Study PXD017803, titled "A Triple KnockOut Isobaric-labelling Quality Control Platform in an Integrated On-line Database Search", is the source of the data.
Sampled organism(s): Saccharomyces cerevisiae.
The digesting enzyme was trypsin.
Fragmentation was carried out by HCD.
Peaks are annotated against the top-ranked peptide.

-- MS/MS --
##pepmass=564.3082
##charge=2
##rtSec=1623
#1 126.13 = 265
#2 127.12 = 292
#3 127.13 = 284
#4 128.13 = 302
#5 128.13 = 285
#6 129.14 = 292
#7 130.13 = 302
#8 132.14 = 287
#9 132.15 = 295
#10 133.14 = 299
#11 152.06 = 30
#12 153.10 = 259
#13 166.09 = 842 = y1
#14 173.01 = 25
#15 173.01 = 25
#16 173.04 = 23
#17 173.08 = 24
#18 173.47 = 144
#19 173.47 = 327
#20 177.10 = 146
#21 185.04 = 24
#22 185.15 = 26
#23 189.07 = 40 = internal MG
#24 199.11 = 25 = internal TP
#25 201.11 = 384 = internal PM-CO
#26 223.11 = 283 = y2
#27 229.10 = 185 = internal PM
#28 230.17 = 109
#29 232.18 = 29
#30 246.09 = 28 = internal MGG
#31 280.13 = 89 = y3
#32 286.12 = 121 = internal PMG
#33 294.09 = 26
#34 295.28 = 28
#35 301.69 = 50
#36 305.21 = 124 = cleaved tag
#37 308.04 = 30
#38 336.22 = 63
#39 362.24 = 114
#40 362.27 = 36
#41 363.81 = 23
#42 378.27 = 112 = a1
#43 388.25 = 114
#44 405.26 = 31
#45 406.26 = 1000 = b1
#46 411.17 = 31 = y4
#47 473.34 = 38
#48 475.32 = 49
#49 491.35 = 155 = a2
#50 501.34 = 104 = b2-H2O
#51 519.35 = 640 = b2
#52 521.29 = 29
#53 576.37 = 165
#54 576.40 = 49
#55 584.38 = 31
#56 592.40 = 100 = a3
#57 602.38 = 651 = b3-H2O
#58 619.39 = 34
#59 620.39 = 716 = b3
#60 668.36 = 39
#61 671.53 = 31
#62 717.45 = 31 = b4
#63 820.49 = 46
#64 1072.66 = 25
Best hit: [iTRAQ8plex]-TITPMGGF
How sure: 0.99
Next best: none in contention
Modifications: an iTRAQ 8-plex tag on the N-terminus
Precursor mass error: +1.7 ppm
Share of listed intensity explained: 52%
Source protein: Large ribosomal subunit protein uL3 (RPL3, P14126)
Protein positions: 304-311
Termini: one end was not made by the enzyme
Stretches of unproven order: none